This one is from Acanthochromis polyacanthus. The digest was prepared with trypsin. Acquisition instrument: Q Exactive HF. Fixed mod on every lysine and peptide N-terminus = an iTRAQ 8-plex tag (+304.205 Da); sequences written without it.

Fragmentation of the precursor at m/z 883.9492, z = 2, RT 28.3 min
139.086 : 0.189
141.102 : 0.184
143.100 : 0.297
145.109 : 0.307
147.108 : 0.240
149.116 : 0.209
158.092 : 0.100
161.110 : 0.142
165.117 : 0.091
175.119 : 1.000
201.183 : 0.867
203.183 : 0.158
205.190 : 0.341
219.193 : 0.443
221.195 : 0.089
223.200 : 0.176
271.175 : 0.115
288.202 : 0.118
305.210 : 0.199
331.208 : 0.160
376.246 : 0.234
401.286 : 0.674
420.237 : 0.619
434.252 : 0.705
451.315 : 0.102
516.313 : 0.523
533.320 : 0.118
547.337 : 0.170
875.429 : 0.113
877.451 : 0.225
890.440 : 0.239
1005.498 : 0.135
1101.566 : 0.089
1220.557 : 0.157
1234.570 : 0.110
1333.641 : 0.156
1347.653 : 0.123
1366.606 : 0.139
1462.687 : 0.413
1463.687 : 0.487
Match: ELSQDQMDDILR
Match confidence: moderate, 65%
Could also be: DLSQEQMDDILR, very low, 25%
Fragment assignments (top candidate): 158.09 = y1-NH3; 175.12 = y1; 271.18 = y2-NH3; 288.20 = y2; 305.21 = cleaved tag; 401.29 = y3; 434.25 = b1; 516.31 = y4; 547.34 = b2; 875.43 = parent-NH3²⁺; 877.45 = b5; 890.44 = y7; 1220.56 = y10; 1333.64 = y11; 1366.61 = b9